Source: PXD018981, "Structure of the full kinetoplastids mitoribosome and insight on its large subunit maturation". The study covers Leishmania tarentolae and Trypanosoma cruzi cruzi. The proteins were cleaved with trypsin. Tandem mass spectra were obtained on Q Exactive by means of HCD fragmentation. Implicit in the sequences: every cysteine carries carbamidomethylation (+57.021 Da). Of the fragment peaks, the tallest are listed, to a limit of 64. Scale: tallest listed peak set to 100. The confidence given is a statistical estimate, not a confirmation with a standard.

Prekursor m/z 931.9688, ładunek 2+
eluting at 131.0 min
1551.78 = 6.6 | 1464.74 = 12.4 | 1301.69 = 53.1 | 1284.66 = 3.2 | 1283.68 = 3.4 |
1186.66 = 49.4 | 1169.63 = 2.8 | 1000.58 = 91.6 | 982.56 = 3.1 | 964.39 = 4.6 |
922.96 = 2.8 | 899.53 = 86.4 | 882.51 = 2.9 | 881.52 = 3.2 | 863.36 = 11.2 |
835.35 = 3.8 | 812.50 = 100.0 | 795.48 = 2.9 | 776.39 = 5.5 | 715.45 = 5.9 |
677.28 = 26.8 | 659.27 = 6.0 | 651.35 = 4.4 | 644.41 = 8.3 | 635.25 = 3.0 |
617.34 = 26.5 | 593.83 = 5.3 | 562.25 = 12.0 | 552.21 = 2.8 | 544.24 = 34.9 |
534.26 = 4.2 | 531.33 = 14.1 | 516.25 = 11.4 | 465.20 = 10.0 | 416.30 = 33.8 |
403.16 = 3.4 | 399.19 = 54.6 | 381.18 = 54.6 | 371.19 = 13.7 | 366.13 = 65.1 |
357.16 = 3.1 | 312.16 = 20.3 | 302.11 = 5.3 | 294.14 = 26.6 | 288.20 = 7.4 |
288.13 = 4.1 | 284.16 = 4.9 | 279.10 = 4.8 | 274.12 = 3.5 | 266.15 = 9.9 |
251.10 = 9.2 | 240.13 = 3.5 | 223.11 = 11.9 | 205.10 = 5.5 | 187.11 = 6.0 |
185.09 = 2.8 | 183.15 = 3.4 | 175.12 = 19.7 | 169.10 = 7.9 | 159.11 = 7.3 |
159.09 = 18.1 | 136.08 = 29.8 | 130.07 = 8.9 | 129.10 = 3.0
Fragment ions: 136.08 = imm. Y, 159.09 = imm. W, 159.11 = int. VS-CO, 169.10 = int. PA, 175.12 = y1, 185.09 = a2, 187.11 = int. VS, 223.11 = int. SY-CO, 251.10 = int. SY, 274.12 = int. DW-CO, 279.10 = int. YD, 284.16 = a3, 288.13 = int. WT, 288.20 = y2, 294.14 = b3-H2O, 302.11 = int. DW, 312.16 = b3, 366.13 = int. SYD, 371.19 = a4, 381.18 = b4-H2O, 399.19 = b4, 403.16 = int. DWT, 416.30 = y3, 465.20 = int. VSYD, 531.33 = y4, 534.26 = a5, 544.24 = b5-H2O, 552.21 = int. SYDW, 562.25 = b5, 593.83 = y10^2+, 644.41 = y5, 651.35 = y11^2+, 659.27 = b6-H2O, 677.28 = b6, 715.45 = y6, 776.39 = y13^2+, 795.48 = y7-NH3, 812.50 = y7, 863.36 = b7, 881.52 = y8-H2O, 882.51 = y8-NH3, 899.53 = y8, 922.96 = precursor-H2O^2+, 982.56 = y9-H2O, 1000.58 = y9, 1169.63 = y10-NH3, 1186.66 = y10, 1283.68 = y11-H2O, 1284.66 = y11-NH3, 1301.69 = y11, 1464.74 = y12, 1551.78 = y13
Best match: (-17.03)-QTVSYDWTSPALDKLR
Chance of being right: 99%
Modified residues: cyclisation to pyroglutamate on the N-terminus; Formula: C84H127N21O27; Calculated mass: 1861.9210 Da; Precursor error: +1.1 ppm; Explained intensity: 92%; Backbone bonds with an ion: 13 of 15; From protein: Uncharacterized protein (LtaPh_2209500, A0A640KGX4); Taxon: Leishmania tarentolae; Residues whose order the peaks leave open: Q1-V3